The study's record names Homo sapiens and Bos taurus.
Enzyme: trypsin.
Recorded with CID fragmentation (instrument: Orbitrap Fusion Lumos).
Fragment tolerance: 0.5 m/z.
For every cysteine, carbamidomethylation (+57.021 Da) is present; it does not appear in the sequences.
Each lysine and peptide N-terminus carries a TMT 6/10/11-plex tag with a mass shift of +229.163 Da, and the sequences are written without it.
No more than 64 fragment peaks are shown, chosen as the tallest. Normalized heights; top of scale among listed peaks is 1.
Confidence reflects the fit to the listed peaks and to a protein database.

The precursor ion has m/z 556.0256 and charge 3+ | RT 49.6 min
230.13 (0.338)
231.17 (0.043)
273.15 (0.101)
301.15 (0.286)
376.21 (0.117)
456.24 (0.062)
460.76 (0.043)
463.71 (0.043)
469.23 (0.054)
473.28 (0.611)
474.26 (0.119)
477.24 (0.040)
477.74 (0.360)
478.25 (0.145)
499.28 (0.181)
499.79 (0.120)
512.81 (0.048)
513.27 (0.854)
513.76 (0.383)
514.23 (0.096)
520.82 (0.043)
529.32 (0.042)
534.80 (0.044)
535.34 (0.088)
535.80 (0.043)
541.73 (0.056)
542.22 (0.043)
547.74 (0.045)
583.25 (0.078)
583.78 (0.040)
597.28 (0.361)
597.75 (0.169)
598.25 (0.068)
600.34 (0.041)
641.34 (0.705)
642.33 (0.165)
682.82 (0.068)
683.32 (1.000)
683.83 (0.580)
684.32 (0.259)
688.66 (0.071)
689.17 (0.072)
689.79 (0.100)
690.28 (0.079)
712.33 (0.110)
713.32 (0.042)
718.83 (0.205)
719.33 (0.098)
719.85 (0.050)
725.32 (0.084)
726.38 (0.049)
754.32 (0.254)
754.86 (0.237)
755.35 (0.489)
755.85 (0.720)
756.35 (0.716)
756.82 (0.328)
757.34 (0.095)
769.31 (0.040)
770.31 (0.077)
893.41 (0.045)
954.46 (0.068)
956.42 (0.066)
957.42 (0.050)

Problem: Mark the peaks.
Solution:
376.21: y1
473.28: y2
641.34: y4
712.33: y5
535.34: y6++
683.32: y9++
301.15: b1
469.23: b3
477.74: b5++
513.27: b6++
597.75: b8++
273.15: a1
474.26: y2 13C
642.33: y4 13C
713.32: y5 13C

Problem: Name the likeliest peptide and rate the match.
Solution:
1. APAQKAPAPK - 99%

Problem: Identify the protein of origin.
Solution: Large ribosomal subunit protein eL14 (RPL14, P50914, Homo sapiens), residues 200 to 209.

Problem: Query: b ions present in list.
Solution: b1, b3, b5, b6 and b8.